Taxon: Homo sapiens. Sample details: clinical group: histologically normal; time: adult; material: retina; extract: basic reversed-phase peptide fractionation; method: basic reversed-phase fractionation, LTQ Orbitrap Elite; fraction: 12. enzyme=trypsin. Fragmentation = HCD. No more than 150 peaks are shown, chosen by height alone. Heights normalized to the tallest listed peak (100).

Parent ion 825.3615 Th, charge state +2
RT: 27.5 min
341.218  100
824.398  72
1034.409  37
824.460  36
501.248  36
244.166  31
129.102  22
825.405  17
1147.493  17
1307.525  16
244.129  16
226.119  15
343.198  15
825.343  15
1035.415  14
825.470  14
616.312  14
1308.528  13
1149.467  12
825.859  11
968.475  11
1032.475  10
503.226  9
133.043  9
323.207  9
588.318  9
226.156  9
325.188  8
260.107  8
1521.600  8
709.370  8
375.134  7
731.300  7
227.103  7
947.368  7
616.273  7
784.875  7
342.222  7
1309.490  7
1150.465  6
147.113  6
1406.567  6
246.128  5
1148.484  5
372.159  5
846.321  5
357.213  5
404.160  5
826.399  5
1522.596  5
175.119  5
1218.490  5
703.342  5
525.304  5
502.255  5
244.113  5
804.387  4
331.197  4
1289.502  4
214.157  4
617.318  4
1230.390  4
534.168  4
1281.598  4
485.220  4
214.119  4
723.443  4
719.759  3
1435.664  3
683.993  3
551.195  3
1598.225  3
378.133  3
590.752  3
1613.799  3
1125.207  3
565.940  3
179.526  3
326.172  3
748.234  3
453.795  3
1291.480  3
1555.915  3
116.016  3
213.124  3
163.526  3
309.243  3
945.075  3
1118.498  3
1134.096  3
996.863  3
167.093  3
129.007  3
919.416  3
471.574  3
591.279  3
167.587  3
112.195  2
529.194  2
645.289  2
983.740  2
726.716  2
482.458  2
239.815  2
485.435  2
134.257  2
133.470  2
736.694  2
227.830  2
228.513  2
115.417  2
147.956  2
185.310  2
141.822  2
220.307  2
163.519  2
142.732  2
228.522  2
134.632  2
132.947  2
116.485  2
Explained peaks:
147.11,y1 +K
244.17,y2 +P
341.22,y3 +P
501.25,y4 +C(cam)
616.27,y5 +D
731.30,y6 +D
846.32,y7 +D
947.37,y8 +T
1034.41,y9 +S
1147.49,y10 +I
1307.53,y11 +C(cam)
1521.60,y13 +DV
244.13,b2 +KD
343.20,b3 +V
503.23,b4 +C(cam)
616.31,b5 +I
703.34,b6 +S
804.39,b7 +T
919.42,b8 +D
1149.47,b10 +DD
1309.49,b11 +C(cam)
1406.57,b12 +P
129.10,y1-H2O
226.16,y2-H2O
323.21,y3-H2O
1289.50,y11-H2O
226.12,b2-H2O
227.10,b2-NH3
325.19,b3-H2O
326.17,b3-NH3
485.22,b4-H2O
1291.48,b11-H2O
588.32,a5
260.11,int. VC(cam)
375.13,int. DVC(cam)
133.04,immonium C(cam)
342.22,y3 M+1
502.26,y4 M+1
617.32,b5 M+1
1035.42,y9 M+1
1150.47,b10 M+1
1308.53,y11 M+1
1522.60,y13 M+1
Peptide call: KDVC(cam)ISTDDDC(cam)PPK
Reliability: 99%
Runners-up: nothing close
Elemental formula: C66H108N18O27S2
Calculated monoisotopic mass: 1648.7073 Da
Bond coverage: 13 of 13
From protein: Formin-1 (FMN1, Q68DA7)
Organism: Homo sapiens
Measured neutral mass: 1648.708 Da
Order taken from the database: none